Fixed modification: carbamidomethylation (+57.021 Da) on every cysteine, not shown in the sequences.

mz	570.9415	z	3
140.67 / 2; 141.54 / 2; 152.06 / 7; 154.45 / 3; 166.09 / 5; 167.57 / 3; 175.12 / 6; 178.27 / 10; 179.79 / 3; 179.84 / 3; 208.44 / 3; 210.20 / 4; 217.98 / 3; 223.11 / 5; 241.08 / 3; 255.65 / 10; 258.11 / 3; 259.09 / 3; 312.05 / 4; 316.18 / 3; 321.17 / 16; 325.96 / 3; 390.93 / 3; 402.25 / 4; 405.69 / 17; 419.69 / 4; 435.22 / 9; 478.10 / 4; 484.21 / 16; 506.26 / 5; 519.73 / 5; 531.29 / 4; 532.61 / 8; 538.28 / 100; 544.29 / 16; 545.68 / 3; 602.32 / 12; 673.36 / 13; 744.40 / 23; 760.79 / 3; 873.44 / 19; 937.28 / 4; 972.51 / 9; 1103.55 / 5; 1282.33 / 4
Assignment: RRQS[Phospho]MVEAAAENLR
Reliability: 0.99
Error: -0.3 ppm | Share of listed intensity explained: 66% | Neutral mass: 1709.803 Da | Stretches of unproven order: R1-S4, N12-L13
Fragment assignments: {"175.12": "y1+", "402.25": "y3+", "531.29": "y4+", "602.32": "y5+", "673.36": "y6+", "744.40": "y7+", "873.44": "y8+", "972.51": "y9+", "1103.55": "y10+", "419.69": "b6++", "484.21": "b7++", "519.73": "b8++", "255.65": "b4-H3PO4++", "321.17": "b5-H3PO4++", "435.22": "b7-H3PO4++", "506.26": "b9-H3PO4++", "538.28": "parent-H3PO4+++"}

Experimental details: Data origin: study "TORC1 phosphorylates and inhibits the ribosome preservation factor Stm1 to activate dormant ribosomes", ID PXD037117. Species listed for the study: Saccharomyces cerevisiae and Homo sapiens. The sample: extract: phosphopeptides (Fe(III)-IMAC enrichment). Acquisition instrument: Orbitrap Fusion Lumos.